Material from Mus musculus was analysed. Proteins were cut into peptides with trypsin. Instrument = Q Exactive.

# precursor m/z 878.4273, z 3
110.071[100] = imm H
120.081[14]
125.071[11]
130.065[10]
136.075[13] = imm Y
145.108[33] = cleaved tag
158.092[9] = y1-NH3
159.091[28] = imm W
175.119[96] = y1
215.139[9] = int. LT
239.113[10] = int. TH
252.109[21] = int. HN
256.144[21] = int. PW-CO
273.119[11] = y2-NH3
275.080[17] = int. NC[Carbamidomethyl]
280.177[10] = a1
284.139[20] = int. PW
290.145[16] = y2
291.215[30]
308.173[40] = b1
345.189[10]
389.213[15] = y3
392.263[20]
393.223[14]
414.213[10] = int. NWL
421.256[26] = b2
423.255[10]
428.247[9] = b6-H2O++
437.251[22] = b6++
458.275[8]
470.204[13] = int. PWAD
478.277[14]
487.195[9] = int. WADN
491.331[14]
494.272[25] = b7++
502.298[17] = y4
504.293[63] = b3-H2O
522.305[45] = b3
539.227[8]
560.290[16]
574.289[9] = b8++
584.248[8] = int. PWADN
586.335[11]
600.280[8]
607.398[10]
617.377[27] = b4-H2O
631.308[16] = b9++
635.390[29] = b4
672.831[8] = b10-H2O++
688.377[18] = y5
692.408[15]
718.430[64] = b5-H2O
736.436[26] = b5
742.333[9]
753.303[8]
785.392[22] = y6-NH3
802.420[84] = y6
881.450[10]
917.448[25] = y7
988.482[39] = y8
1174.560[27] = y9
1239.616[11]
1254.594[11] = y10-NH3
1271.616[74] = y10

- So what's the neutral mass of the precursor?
  By the relation M = (m/z − 1.00728) × 3, M is 2632.260 Da.

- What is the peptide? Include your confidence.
    [iTRAQ4plex]-YLTLTHNC[Carbamidomethyl]NTPWADNWLVDR	0.99

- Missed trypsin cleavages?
  Missed cleavages: none.